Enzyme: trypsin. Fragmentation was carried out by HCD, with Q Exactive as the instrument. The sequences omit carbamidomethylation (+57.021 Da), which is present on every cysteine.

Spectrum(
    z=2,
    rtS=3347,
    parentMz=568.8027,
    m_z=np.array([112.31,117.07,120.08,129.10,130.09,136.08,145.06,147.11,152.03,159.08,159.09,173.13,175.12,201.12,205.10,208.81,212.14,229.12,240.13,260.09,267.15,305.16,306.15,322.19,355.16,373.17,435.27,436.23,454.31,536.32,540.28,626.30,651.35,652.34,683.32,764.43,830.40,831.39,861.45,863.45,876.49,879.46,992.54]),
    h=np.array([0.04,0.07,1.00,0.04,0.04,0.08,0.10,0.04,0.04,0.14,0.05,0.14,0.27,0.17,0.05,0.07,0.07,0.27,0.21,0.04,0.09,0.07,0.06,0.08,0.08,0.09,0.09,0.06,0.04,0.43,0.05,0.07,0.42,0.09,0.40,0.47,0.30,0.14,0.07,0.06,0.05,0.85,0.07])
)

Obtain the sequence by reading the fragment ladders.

With m/z 568.8027 and charge 2+, the precursor has a neutral mass of 1135.591 Da.

y series, reading in from the C-terminus, initial value water plus a proton (19.018):
y1 175.12: +156.10 = R
y2 322.19: +147.07 = F
y3 435.27: +113.08 = L/I
y4 536.32: +101.05 = T
y5 651.35: +115.03 = D
y6 764.43: +113.08 = L/I
y7 879.46: +115.03 = D
y8 992.54: +113.08 = L/I
Mass difference, last y ion to MH+: 144.06 = perhaps G + S (order unknown)

b series, reading in from the N-terminus, initial value a proton (1.007):
b2 145.06: +144.05 = perhaps G + S (order unknown)
b4 373.17: +228.11 = perhaps D + L/I, or E + V, or M + P (order unknown)

These steps get as far as [gap 144.05]LDLDTLFR, leaving the gaps open. I and L are not distinguished.

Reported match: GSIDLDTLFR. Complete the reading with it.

Gap 144.05 -> GS (144.053)
Its calculated mass is 1135.587 Da, and the precursor gives 1135.591.

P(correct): 99%
Fragment ions:
a2: 117.07
immonium F: 120.08
b2: 145.06
internal SI-28: 173.13
y1: 175.12
internal SI: 201.12
internal ID: 229.12
b3-18: 240.13
y2-17: 305.16
y2: 322.19
b4-18: 355.16
b4: 373.17
y3: 435.27
y4: 536.32
y5: 651.35
y6: 764.43
y7-18: 861.45
y7: 879.46
y8: 992.54